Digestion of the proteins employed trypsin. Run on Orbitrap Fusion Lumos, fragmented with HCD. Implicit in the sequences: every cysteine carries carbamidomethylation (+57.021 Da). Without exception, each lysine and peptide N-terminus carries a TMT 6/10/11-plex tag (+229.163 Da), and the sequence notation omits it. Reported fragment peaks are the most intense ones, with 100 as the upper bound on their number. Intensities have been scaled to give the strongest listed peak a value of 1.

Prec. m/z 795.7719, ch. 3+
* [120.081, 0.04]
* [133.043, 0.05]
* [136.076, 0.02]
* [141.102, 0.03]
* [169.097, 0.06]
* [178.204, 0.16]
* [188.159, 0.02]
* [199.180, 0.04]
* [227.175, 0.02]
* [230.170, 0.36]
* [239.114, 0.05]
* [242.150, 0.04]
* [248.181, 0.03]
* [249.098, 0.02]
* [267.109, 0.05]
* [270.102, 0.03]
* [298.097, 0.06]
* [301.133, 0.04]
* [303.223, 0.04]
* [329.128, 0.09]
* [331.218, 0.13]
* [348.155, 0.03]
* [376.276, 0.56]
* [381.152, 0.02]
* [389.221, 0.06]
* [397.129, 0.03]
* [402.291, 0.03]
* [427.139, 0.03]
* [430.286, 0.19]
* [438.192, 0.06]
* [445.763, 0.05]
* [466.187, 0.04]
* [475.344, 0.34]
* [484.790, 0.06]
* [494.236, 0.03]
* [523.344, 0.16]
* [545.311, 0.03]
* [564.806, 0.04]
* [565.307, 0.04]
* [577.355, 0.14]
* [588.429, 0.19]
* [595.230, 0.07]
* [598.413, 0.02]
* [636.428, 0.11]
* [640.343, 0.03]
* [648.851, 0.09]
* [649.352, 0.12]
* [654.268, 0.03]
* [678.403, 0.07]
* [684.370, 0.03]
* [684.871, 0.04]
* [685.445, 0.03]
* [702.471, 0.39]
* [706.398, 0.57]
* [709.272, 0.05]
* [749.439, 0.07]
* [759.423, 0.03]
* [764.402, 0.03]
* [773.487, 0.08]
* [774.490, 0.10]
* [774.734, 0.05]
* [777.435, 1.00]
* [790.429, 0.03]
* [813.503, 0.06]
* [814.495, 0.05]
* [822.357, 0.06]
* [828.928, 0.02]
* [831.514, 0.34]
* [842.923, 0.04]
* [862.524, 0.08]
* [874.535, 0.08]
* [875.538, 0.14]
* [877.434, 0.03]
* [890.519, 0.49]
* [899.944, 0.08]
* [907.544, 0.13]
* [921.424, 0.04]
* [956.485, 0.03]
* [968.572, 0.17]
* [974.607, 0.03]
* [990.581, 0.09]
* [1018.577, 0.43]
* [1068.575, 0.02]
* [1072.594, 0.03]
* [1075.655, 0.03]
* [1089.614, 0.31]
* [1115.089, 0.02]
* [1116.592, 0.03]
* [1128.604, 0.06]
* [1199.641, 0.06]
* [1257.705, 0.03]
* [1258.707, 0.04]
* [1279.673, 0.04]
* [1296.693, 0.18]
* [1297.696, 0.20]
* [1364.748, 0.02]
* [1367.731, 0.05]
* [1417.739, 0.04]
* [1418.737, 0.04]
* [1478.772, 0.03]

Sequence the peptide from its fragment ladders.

The neutral mass of the precursor (m/z 795.7719, 3+) is 2384.294 Da.

y ions in order from the C-terminus, measured from water plus a proton (19.018):
y1 376.276: +357.258 = K(+229.16)
y2 475.344: +99.068 = V
y3 588.429: +113.085 = L/I
y4 702.471: +114.042 = N
y5 831.514: +129.043 = E
y6 968.572: +137.058 = H
y7 1128.604: +160.032 = C(+57.02)
y8 1199.641: +71.037 = A
y9 1296.693: +97.052 = P
y10 1367.731: +71.038 = A
Beyond the last y ion, up to the whole peptide (MH+): 1017.57 = a gap, left open

b ladder from the N-terminus, baseline proton = 1.007:
b1 331.218: +330.211 = T with the terminal +229.16
b2 430.286: +99.068 = V
b3 577.355: +147.069 = F
b4 706.398: +129.043 = E
b5 777.435: +71.037 = A
b6 890.519: +113.084 = L/I
b7 1018.577: +128.058 = Q
b8 1089.614: +71.037 = A
b10 1257.705: +168.091 = possibly A + P (order not shown)
b11 1417.739: +160.034 = C(+57.02)

Match: TVFEALQAPACHENLVK, calculated mass 2384.293 Da. The ladders do not distinguish L from I.

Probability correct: 99%
Labelled peaks: imm. F = 120.081 | imm. C(cam) = 133.043 | int(AP-CO) = 141.102 | int(AP) = 169.097 | whole tag = 230.170 | int(HE-CO) = 239.114 | int(LQ) = 242.150 | int(HE-H2O) = 249.098 | int(HE) = 267.109 | int(CH-CO) = 270.102 | int(CH) = 298.097 | a1 = 303.223 | int(PAC) = 329.128 | b1 = 331.218 | int(FEA) = 348.155 | y1 = 376.276 | int(HEN) = 381.152 | a2 = 402.291 | int(CHE) = 427.139 | b2 = 430.286 | int(PACH) = 466.187 | y2 = 475.344 | y6++ = 484.790 | int(HENL) = 494.236 | y7++ = 564.806 | y7++ 13C = 565.307 | b3 = 577.355 | y3 = 588.429 | int(PACHE) = 595.230 | y9-NH3++ = 640.343 | y9++ = 648.851 | y9++ 13C = 649.352 | a4 = 678.403 | y10++ = 684.370 | y10++ 13C = 684.871 | y4-NH3 = 685.445 | y4 = 702.471 | b4 = 706.398 | int(PACHEN) = 709.272 | a5 = 749.439 | b5-H2O = 759.423 | b5 = 777.435 | y5-H2O = 813.503 | y5-NH3 = 814.495 | y5 = 831.514 | a6 = 862.524 | b6 = 890.519 | y6 = 968.572 | a7 = 990.581 | b7 = 1018.577 | b8-NH3 = 1072.594 | b8 = 1089.614 | y7 = 1128.604 | y8 = 1199.641 | b10 = 1257.705 | b10 13C = 1258.707 | y9-NH3 = 1279.673 | y9 = 1296.693 | y9 13C = 1297.696 | y10 = 1367.731 | b11 = 1417.739 | b11 13C = 1418.737 | y11-NH3 = 1478.772